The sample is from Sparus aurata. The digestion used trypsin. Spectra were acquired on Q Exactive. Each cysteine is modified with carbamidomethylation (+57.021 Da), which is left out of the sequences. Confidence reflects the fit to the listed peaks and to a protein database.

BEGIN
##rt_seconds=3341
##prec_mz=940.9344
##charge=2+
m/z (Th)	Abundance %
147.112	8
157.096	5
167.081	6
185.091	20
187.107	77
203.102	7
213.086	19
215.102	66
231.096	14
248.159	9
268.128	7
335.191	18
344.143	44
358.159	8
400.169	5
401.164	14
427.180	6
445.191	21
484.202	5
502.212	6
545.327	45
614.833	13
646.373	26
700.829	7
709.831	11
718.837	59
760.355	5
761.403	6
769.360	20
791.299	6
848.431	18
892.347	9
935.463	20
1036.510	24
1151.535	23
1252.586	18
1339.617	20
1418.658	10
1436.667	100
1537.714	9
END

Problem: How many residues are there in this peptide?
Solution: A total of 18 residues.

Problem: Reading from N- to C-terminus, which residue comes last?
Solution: Lysine, i.e. K.

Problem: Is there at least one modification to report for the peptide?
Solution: Nope.

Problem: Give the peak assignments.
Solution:
147.112 y1 +K
248.159 y2 +T
335.191 y3 +S
545.327 y5 +PL
646.373 y6 +T
761.403 y7 +D
848.431 y8 +S
935.463 y9 +S
1036.510 y10 +T
1151.535 y11 +D
1252.586 y12 +T
1339.617 y13 +S
1436.667 y14 +P
718.837 y14(2+)
1537.714 y15 +T
769.360 y15(2+)
215.102 b2 +DV
344.143 b3 +E
445.191 b4 +T
1418.658 y14-18
709.831 y14-18(2+)
760.355 y15-18(2+)
427.180 b4-18
187.107 a2
157.096 PS-28 internal
167.081 PS-18 internal
185.091 PS internal
203.102 ET-28 internal
213.086 ET-18 internal
231.096 ET internal
401.164 PSTD internal
502.212 PSTDT internal

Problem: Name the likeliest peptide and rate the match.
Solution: DVETPSTDTSSDTPLSTK
ID confidence: 0.99

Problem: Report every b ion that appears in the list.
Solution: b2, b3 and b4.

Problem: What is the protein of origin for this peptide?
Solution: Uncharacterized protein (LOC115573300, A0A671X5H1), residues 353 to 370.

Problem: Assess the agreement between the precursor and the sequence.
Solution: Error in ppm: +0.4 (calculated m/z 940.9340).

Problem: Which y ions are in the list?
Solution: y1, y2, y3, y5, y6, y7, y8, y9, y10, y11, y12, y13, y14 and y15.